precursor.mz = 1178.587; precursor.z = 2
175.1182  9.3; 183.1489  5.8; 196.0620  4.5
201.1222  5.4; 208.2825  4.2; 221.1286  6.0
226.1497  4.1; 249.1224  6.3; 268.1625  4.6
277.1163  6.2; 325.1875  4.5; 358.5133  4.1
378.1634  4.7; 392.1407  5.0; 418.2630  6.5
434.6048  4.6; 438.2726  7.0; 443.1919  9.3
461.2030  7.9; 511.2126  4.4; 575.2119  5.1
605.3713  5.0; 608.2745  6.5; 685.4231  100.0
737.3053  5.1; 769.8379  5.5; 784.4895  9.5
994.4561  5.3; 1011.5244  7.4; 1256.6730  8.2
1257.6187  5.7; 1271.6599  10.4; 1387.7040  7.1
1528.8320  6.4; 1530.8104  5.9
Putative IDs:
#1 ETFTFETLMDDLEVPGLGLTK (prob. 0.90)
Modifications: none
Elemental formula: C106H166N22O36S
Monoisotopic mass: 2355.1556 Da
Intensity explained: 60%
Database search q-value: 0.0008
Protein: Uncharacterized protein (PTTT1_LOCUS10866, A0A8J9X0C9)
Protein positions: 176-196
Species: Phaeodactylum tricornutum
Observed mass: 2355.159 Da
Stretches of unproven order: E1-F3, T4-L8, D10-E13, P15-L17, G18-K21
Matched peaks: 221.1286 [internal TF-CO]; 249.1224 [internal TF]; 268.1625 [internal PGL]; 277.1163 [internal FE]; 325.1875 [internal PGLG]; 378.1634 [b(3)]; 418.2630 [y(4)]; 461.2030 [b(4)-H2O]; 608.2745 [b(5)-H2O]; 685.4231 [y(7)]; 737.3053 [b(6)-H2O]; 784.4895 [y(8)]; 1256.6730 [y(12)]; 1387.7040 [y(13)]

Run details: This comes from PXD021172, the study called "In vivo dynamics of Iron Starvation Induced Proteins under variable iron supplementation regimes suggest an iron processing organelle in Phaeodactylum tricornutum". Organism of origin: Phaeodactylum tricornutum. Peptides were generated by digestion with trypsin. Mass spectrometer used: Q Exactive Plus.